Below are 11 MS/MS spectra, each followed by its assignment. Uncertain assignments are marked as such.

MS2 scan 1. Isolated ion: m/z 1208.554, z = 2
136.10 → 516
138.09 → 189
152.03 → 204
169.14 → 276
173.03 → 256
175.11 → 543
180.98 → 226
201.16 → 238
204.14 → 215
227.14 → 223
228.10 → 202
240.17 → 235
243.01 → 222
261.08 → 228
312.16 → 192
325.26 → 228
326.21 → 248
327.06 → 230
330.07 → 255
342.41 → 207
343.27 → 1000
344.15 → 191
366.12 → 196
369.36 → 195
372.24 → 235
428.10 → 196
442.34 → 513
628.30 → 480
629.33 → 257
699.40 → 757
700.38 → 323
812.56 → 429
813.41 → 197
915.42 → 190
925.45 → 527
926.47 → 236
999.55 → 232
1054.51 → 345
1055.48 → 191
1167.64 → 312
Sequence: no confident match

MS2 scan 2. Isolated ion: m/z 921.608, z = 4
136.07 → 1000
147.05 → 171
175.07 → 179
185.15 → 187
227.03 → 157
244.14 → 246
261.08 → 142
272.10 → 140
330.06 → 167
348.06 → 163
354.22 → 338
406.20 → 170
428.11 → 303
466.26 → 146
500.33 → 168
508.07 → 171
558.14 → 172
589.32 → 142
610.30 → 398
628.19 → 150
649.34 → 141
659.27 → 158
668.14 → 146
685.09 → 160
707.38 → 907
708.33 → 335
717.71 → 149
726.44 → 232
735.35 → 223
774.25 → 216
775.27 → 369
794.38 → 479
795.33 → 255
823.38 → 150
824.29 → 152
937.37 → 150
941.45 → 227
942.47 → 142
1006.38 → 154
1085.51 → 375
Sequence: none found

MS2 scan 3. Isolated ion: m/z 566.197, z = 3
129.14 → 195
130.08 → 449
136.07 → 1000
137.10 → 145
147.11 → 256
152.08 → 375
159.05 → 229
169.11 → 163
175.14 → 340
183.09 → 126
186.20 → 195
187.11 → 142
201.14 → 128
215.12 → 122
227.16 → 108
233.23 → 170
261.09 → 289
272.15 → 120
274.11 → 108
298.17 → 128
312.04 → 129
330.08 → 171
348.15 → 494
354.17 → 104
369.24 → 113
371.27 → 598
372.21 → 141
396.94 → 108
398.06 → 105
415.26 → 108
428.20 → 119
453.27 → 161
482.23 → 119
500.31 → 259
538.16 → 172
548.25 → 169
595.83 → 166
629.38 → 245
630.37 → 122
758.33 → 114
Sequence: SS[+79.9663]DWSS[+79.9663]EEEEPVR [0.30]; SS[+79.9663]DWS[+79.9663]SEEEEPVR [0.20]; S[+79.9663]SDWSS[+79.9663]EEEEPVR [0.20]; S[+79.9663]SDWS[+79.9663]SEEEEPVR [0.15]; another sequence or form [0.15]
The site of the modification is ambiguous.
Peaks accounted for for the first candidate: 159.05 (Imm-W), 175.14 (y1), 227.16 (a2), 272.15 (b3-98), 274.11 (y2), 354.17 (y3-17), 371.27 (y3), 372.21 (y3+i), 482.23 (y4-18), 500.31 (y4), 538.16 (b4-18), 629.38 (y5), 630.37 (y5+i), 758.33 (y6)

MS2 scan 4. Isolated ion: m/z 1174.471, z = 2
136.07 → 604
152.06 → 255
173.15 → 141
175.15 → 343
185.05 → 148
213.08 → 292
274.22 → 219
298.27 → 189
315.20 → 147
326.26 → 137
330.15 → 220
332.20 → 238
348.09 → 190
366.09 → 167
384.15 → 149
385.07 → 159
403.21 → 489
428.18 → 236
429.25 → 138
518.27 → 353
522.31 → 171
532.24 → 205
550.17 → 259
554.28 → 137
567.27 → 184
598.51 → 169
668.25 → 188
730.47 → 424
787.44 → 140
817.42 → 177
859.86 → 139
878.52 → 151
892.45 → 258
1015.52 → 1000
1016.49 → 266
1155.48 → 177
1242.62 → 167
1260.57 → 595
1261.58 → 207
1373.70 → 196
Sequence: SLS[+79.9663]NS[+79.9663]NPDISGTPTSPDDEVR [0.30]; S[+79.9663]LSNS[+79.9663]NPDISGTPTSPDDEVR [0.30]; SLSNS[+79.9663]NPDISGT[+79.9663]PTSPDDEVR [0.15]; S[+79.9663]LSNSNPDISGT[+79.9663]PTSPDDEVR [0.10]; another sequence or form [0.15]
The site of the modification is ambiguous.
Peaks accounted for for the first candidate: 173.15 (a2), 175.15 (y1), 274.22 (y2), 384.15 (b4-98), 403.21 (y3), 518.27 (y4), 730.47 (y6), 817.42 (y7), 1015.52 (y9), 1016.49 (y9+i), 1155.48 (y11-18), 1242.62 (y12-18), 1260.57 (y12), 1261.58 (y12+i), 1373.70 (y13)

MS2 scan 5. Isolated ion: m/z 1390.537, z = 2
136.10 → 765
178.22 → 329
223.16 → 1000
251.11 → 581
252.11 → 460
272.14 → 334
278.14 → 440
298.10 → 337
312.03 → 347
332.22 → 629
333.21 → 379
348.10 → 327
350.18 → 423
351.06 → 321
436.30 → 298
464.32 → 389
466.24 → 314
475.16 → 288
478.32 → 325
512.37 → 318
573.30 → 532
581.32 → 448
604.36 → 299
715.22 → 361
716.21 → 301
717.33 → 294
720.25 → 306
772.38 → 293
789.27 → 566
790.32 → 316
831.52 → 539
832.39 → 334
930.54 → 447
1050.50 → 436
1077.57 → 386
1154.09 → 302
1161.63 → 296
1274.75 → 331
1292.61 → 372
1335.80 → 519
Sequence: no reliable match

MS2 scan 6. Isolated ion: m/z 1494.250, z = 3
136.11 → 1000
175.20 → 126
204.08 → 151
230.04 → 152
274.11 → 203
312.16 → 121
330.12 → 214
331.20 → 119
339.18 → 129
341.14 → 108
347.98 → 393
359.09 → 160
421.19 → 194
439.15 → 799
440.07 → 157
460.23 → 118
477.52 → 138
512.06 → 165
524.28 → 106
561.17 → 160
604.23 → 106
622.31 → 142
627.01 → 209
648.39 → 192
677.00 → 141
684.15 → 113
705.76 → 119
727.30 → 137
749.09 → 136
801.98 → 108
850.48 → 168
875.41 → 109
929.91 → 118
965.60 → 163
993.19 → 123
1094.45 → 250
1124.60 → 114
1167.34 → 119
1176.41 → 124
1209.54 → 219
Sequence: no confident match

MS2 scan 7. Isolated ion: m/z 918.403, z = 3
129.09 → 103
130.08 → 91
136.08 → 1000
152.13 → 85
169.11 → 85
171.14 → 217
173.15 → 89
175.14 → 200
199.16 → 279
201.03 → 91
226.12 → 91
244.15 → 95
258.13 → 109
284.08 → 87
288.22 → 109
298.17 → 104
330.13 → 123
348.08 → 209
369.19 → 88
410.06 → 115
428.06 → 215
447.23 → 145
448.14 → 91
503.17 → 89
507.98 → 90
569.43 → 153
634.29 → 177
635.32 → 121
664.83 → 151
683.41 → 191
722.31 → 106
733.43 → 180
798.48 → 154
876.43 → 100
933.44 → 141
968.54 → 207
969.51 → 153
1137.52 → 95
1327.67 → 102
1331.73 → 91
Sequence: none found

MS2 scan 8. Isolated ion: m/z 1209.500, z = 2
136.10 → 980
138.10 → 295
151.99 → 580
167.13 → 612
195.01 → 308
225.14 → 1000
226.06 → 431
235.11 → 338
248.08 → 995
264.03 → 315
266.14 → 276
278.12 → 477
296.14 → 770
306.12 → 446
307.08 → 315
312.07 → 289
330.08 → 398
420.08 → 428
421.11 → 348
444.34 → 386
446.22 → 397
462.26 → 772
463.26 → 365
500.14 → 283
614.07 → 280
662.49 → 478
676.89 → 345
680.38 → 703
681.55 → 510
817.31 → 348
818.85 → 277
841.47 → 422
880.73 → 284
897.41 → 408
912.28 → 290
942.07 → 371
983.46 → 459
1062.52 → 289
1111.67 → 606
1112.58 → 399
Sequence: unassigned

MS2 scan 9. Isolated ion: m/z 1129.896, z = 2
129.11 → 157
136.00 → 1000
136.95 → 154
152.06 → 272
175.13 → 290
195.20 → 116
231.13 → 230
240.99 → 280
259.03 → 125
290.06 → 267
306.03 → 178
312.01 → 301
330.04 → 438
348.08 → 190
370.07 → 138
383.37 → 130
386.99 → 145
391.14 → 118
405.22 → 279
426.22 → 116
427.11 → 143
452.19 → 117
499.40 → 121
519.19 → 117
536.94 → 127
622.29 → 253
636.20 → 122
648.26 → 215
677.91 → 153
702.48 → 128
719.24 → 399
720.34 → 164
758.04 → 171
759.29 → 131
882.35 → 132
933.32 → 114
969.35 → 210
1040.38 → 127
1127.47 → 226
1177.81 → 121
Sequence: DDTS[+79.9663]AASSDSDSASYAGADDDR [0.20]; DDTSAAS[+79.9663]SDSDSASYAGADDDR [0.20]; DDTSAASS[+79.9663]DSDSASYAGADDDR [0.20]; DDTSAASSDS[+79.9663]DSASYAGADDDR [0.20]; another sequence or form [0.20]
The site of the modification is ambiguous.
Peaks accounted for for the first candidate: 136.00 (Imm-Y), 175.13 (y1), 231.13 (b2), 290.06 (y2), 405.22 (y3), 648.26 (y6), 719.24 (y7), 720.34 (y7+i), 882.35 (y8), 969.35 (y9), 1040.38 (y10), 1127.47 (y11)

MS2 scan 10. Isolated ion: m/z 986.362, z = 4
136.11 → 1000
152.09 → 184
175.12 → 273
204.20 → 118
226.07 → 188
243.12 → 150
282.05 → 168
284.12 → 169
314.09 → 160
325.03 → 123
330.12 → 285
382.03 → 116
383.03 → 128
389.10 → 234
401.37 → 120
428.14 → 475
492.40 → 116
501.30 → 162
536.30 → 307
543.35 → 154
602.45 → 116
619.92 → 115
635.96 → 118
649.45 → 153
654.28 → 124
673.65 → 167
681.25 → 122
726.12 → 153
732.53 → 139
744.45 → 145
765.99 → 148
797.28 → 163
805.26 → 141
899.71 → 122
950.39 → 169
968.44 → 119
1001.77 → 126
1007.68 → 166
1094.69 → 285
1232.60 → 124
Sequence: none found

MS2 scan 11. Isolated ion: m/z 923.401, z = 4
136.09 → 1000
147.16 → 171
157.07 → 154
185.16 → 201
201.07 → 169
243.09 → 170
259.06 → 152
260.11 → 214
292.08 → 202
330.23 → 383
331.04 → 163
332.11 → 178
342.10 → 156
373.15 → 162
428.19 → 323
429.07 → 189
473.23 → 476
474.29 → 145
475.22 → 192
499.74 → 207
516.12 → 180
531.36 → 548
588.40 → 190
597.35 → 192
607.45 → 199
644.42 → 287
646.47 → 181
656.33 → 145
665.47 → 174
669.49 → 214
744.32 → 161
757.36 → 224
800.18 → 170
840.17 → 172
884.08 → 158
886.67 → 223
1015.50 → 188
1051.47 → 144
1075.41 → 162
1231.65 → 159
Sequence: not identified

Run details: Source species: Mus musculus. The spectra were recorded on Orbitrap Fusion Lumos. MS2 resolution: low (0.5 m/z tolerance).